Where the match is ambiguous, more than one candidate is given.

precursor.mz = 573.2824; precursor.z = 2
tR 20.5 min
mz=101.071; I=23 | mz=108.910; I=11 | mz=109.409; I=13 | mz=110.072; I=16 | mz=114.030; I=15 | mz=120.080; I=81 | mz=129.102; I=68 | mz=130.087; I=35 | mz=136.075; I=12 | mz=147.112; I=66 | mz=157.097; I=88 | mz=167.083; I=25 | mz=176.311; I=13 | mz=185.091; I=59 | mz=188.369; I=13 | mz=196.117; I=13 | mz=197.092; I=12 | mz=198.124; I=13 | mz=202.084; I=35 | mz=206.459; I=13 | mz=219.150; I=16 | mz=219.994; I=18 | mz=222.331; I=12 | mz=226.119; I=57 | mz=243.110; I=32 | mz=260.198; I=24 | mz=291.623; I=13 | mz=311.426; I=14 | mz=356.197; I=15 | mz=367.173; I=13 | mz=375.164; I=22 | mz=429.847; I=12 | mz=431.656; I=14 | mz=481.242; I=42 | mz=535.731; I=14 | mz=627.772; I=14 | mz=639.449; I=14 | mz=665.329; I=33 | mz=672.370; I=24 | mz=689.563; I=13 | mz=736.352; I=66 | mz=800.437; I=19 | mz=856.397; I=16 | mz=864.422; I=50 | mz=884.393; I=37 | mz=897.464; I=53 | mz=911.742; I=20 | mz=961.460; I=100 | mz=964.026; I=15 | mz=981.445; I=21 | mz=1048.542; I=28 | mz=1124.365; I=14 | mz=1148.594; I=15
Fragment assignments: 101.071: Q immonium, 129.102: y1-H2O, 130.087: y1-NH3, 147.112: y1, 157.097: a2, 167.083: b2-H2O, 185.091: b2, 198.124: internal PQ-CO, 226.119: internal PQ, 260.198: y2, 481.242: b5, 665.329: y5, 736.352: y6, 864.422: y7, 897.464: y8-CH4SO, 961.460: y8, 981.445: b9-H2O
Peptide candidates:
1) PSPQAEEM[+15.9949]LK (prob. 90%)
Mods: oxidation on M8 | Chemical formula: C48H80N12O18S | Precursor error: +5.9 ppm | Matched intensity: 55% | Cleavages seen: 6 of 9 | Source protein: MAD2L1-binding protein (MAD2L1BP, Q15013) | Residues: 101-110 | Order not fixed by the main ion series: P1-S2, E6-M8

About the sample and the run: Sampled organism(s): Homo sapiens. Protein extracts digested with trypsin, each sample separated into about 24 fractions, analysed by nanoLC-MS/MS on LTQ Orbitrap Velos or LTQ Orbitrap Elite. The proteins had been digested by trypsin. The experiment used HCD for fragmentation.